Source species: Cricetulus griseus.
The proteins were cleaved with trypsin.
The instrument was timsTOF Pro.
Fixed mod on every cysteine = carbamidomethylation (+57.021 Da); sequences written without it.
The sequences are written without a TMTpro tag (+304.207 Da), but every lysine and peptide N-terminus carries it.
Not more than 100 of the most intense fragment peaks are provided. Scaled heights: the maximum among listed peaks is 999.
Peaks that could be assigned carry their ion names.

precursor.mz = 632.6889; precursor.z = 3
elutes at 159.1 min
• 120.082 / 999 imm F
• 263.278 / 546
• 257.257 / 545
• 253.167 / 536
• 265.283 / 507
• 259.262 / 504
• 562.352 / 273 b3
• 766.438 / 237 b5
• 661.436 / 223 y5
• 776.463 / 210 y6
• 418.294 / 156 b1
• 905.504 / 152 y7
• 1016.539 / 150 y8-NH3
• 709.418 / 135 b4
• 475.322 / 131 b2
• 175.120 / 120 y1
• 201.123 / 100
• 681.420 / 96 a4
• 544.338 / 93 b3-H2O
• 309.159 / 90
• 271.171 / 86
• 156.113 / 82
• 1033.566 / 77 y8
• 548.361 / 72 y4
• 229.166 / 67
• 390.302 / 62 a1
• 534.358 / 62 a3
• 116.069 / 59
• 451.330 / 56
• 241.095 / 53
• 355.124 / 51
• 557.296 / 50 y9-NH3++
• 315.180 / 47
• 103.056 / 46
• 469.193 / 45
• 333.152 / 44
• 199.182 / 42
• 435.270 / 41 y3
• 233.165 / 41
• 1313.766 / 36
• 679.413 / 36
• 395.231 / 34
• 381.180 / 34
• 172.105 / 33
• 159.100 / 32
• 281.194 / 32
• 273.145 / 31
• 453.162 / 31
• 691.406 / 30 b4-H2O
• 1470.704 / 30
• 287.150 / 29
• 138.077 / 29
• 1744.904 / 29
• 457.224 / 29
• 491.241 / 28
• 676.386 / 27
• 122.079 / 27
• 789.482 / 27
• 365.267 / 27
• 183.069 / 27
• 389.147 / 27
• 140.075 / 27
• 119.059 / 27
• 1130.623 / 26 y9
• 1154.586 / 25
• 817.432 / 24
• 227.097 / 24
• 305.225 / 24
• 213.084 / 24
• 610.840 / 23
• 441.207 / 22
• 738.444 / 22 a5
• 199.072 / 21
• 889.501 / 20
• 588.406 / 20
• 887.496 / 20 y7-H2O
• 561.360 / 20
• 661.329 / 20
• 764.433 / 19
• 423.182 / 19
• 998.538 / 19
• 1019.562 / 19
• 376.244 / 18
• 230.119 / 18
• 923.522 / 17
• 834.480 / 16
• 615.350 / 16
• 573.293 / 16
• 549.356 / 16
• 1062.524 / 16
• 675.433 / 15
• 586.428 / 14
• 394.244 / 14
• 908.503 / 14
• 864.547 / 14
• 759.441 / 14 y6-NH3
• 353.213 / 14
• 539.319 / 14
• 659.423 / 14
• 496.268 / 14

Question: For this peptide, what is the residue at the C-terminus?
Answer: Arginine, i.e. R.

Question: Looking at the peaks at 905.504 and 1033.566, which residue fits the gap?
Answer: Difference 128.062, in line with glutamine (Q) (residue mass 128.059).

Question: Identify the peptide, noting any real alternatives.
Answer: IGSFGPQEDLLFLR - 0.99

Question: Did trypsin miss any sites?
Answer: Missed sites: 0.

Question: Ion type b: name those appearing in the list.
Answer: b1, b2, b3, b4 and b5.

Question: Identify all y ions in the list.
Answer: y1, y3, y4, y5, y6, y7, y8 and y9.